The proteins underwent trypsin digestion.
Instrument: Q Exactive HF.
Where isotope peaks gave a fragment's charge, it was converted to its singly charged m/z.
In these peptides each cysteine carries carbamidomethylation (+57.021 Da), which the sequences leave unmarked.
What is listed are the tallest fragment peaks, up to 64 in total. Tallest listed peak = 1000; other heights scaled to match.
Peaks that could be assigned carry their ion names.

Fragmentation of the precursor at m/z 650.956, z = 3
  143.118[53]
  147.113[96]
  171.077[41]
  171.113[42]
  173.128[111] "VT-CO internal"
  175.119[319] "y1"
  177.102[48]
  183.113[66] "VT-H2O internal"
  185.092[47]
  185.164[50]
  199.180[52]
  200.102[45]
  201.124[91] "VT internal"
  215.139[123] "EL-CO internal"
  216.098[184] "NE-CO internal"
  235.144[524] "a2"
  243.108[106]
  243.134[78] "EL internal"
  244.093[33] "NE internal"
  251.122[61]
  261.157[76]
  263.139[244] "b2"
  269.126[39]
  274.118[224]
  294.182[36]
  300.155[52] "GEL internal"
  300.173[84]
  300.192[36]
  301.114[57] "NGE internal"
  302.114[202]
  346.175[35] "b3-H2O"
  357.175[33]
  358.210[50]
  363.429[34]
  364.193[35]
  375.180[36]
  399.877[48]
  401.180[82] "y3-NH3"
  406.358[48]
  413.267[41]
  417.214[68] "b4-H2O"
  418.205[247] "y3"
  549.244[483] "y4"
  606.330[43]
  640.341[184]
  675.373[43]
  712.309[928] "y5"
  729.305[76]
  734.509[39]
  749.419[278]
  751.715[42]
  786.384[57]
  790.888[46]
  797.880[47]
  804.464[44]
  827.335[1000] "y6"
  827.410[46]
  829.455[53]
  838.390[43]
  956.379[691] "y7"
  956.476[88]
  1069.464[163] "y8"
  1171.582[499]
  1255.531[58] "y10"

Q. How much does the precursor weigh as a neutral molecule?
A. 1949.846 Da, calculated as (m/z − 1.00728) × 3.

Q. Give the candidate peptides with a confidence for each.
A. YVTAFNGELEDYMNER, 0.99